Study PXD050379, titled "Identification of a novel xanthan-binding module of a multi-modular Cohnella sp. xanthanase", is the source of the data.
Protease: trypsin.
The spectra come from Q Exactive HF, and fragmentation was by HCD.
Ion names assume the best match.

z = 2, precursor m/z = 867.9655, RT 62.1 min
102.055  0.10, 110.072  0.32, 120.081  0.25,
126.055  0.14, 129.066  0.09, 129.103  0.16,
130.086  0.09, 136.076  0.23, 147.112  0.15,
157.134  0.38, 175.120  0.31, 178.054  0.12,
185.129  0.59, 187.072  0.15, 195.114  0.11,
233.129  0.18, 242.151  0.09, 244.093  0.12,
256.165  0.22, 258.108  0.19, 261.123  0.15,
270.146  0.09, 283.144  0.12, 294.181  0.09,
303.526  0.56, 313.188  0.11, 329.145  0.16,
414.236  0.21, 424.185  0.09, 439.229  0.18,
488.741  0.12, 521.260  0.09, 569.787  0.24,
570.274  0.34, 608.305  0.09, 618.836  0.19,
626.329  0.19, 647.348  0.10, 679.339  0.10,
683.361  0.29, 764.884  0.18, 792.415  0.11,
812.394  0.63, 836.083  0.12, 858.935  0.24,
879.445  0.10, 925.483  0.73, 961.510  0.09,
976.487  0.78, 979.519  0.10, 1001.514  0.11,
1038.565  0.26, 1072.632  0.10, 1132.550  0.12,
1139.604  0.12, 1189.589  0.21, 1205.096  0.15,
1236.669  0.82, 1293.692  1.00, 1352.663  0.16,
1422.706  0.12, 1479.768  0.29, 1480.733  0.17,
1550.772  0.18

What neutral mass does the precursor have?
First m/z − 1.00728, then × 2: 1733.916 Da.

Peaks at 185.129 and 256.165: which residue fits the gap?
The match is alanine (A): gap 71.036, residue mass 71.037.

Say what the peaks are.
175.120 [y1 +R] | 439.229 [y3 +TY] | 570.274 [y4 +M] | 683.361 [y5 +I] | 812.394 [y6 +E] | 925.483 [y7 +I] | 1038.565 [y8 +L] | 1139.604 [y9 +T] | 1236.669 [y10 +P] | 618.836 [y10^2] | 1293.692 [y11 +G] | 647.348 [y11^2] | 1479.768 [y13 +GE] | 1550.772 [y14 +A] | 185.129 [b2 +AL] | 256.165 [b3 +A] | 313.188 [b4 +G] | 679.339 [b8-H2O] | 157.134 [a2] | 129.066 [AG internal] | 187.072 [GE internal] | 242.151 [LAG internal] | 244.093 [GEG internal] | 258.108 [AGE internal] | 102.055 [immonium E] | 136.076 [immonium Y]

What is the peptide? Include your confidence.
ALAGEGPTLIEIMTYR
Reliability: very strong

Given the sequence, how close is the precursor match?
With a calculated m/z of 867.9584, the error comes to +8.2 ppm.

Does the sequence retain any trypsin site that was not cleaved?
Zero.

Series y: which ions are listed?
y1, y3, y4, y5, y6, y7, y8, y9, y10, y11, y13 and y14.

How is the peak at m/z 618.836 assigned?
The identity of the m/z 618.836 peak is y10^2: the last 10 residues (PTLIEIMTYR), charge 2+.